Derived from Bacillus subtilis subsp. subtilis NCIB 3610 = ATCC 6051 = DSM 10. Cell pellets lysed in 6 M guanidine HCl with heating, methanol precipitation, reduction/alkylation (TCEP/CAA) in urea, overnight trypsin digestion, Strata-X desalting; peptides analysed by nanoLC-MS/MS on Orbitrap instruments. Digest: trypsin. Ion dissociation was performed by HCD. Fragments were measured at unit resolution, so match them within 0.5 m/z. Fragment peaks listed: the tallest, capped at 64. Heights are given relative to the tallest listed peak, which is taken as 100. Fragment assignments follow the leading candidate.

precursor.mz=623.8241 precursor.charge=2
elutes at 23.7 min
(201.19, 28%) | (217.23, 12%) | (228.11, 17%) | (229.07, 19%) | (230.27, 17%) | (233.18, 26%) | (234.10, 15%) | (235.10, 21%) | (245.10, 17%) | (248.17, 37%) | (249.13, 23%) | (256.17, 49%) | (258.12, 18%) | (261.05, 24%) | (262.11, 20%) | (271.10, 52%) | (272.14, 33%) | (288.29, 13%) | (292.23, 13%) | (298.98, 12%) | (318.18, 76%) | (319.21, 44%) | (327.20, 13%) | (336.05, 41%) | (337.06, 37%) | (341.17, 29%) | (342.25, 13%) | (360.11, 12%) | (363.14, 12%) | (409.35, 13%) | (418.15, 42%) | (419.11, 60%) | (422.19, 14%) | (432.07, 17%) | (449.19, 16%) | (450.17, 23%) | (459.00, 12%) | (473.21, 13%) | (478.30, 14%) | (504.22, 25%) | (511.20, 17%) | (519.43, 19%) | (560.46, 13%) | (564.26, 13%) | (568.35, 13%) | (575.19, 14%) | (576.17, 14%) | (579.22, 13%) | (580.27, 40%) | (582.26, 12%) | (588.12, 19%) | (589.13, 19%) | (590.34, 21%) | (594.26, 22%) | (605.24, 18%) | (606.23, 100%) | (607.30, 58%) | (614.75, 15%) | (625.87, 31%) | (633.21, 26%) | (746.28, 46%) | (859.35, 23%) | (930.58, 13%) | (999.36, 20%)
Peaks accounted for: 504.22: y4+; 633.21: y5+; 746.28: y6+; 859.35: y7+; 930.58: y8+; 298.98: b4-H2O+; 360.11: a5+; 614.75: precursor-H2O++
Peptide call: AASSAILENSQR (highly likely, 90%)
Mods: none
Theoretical neutral mass: 1245.6313 Da
Precursor mass error: +1.9 ppm
Share of listed intensity explained: 11%
Source protein: Uncharacterized protein YhaN (yhaN, O08455)
Organism: Bacillus subtilis
Residues whose order the peaks leave open: A1-S4, N9-R12